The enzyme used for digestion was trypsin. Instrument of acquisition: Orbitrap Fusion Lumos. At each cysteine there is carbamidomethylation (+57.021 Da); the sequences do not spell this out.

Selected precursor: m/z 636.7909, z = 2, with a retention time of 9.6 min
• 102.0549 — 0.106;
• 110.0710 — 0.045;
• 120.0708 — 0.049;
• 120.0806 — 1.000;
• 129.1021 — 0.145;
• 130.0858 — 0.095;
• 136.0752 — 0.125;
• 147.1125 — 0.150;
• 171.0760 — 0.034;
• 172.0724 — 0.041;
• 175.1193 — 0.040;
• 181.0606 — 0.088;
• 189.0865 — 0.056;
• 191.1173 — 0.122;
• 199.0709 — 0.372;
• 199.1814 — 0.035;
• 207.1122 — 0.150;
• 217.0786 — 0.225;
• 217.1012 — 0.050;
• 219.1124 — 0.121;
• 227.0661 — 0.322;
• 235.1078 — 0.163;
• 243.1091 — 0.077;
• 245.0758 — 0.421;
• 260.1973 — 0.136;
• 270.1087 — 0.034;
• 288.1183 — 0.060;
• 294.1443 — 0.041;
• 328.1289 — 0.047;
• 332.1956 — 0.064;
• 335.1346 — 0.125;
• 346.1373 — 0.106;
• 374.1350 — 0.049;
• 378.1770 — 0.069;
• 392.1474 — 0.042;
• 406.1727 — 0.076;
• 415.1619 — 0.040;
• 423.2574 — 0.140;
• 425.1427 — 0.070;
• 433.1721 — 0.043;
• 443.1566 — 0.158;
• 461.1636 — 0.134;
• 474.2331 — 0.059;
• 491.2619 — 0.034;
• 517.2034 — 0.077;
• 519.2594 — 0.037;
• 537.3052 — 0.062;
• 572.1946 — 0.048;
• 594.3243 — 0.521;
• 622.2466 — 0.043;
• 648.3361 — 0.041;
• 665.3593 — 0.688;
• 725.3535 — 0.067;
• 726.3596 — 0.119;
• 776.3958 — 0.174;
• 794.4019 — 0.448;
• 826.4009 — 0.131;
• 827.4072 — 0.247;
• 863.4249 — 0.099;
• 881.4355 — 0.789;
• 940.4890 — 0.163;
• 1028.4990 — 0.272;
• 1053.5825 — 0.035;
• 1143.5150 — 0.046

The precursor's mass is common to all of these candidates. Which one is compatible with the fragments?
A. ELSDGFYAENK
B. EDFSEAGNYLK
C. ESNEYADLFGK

B

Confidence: near certain
Peak labels:
120.0806: imm. F
881.4355: y8+
665.3593: y6+
594.3243: y5+
794.4019: y7+
245.0758: b2+
227.0661: b2-H2O+
1028.4990: y9+
217.0786: a2+
776.3958: y7-H2O+
235.1078: internal FS
147.1125: y1+
207.1122: internal FS-CO
129.1021: y1-H2O+
423.2574: y3+
260.1973: y2+
461.1636: b4-H2O+
335.1346: internal GNY
136.0752: imm. Y
102.0549: a1+
863.4249: y8-H2O+
130.0858: y1-NH3+
243.1091: internal AGN
406.1727: internal AGNY
537.3052: y4+
288.1183: internal SEA
374.1350: b3-H2O+
1143.5150: y10+
392.1474: b3+
172.0724: internal GN
648.3361: y6-NH3+
270.1087: internal SEA-H2O